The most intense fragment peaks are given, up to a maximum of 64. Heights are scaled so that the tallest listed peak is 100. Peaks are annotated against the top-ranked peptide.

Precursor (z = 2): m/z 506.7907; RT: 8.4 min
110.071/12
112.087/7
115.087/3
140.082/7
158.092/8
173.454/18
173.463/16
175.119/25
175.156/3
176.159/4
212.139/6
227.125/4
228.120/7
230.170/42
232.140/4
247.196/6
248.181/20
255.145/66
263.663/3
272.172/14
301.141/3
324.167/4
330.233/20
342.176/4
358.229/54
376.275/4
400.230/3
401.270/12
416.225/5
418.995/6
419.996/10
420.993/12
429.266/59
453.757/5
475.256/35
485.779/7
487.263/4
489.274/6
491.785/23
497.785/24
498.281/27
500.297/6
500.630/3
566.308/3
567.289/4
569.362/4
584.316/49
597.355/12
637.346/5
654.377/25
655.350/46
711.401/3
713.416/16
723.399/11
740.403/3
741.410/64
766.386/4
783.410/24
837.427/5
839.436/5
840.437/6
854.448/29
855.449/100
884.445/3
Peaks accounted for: 175.12 (y1) | 272.17 (y2) | 416.23 (y4) | 487.26 (y5) | 584.32 (y6) | 655.35 (y7) | 358.23 (b1) | 429.27 (b2) | 597.36 (b4) | 654.38 (b5) | 741.41 (b6) | 158.09 (y1-NH3) | 255.15 (y2-NH3) | 342.18 (y3-NH3) | 566.31 (y6-H2O) | 567.29 (y6-NH3) | 637.35 (b5-NH3) | 723.40 (b6-H2O) | 330.23 (a1) | 401.27 (a2) | 569.36 (a4) | 713.42 (a6) | 497.79 (prec-H2O++) | 498.28 (prec-NH3++) | 112.09 (imm. R-NH3) | 230.17 (whole tag)
Likeliest peptide: [+229.1629]-QAPAGSPR 99%
Modified residues: a TMT 6/10/11-plex tag on the N-terminus
Formula: C40[13C]4H74N13[15N]O13
Error: +0.4 ppm
Backbone bonds with an ion: 7 of 7
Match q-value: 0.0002
Order taken from the database: none

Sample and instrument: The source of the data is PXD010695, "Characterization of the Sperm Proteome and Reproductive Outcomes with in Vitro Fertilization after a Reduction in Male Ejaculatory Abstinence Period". Species sampled: Homo sapiens. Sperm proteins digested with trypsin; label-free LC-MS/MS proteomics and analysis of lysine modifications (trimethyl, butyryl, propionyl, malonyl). Recorded for this sample: material: sperm from semen; clinical group: normal. Protein cleavage by trypsin. Peptides were fragmented with HCD and the spectra were recorded on Orbitrap Fusion.